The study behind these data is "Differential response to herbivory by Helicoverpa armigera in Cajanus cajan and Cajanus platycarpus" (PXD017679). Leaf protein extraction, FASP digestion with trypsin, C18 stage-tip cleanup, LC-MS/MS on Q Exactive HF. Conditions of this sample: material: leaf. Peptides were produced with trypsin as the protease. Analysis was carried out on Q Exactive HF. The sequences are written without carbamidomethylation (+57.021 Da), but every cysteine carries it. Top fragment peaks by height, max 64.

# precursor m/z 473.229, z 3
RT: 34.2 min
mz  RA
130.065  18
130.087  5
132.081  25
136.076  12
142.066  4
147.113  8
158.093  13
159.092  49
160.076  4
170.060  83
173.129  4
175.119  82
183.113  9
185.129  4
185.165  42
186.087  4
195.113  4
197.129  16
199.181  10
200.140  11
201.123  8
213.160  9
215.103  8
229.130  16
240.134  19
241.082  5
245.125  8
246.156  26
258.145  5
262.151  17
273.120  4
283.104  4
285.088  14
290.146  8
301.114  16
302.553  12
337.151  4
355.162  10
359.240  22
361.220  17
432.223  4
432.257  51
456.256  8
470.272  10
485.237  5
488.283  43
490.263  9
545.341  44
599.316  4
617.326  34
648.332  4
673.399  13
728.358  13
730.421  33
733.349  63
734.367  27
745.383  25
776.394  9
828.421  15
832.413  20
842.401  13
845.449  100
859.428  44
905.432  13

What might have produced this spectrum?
{"WDEKNQEEIAR": "very high"}

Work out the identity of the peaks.
* 158.09 = y1-NH3
* 159.09 = W immonium
* 175.12 = y1
* 229.13 = y2-NH3
* 246.16 = y2
* 337.15 = b5++
* 359.24 = y3
* 470.27 = y4-H2O
* 488.28 = y4
* 599.32 = y5-H2O
* 617.33 = y5
* 728.36 = y6-NH3
* 745.38 = y6
* 842.40 = y7-NH3
* 859.43 = y7

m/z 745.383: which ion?
m/z 745.383 represents y6, namely the last 6 residues (QEEIAR), charge 1+.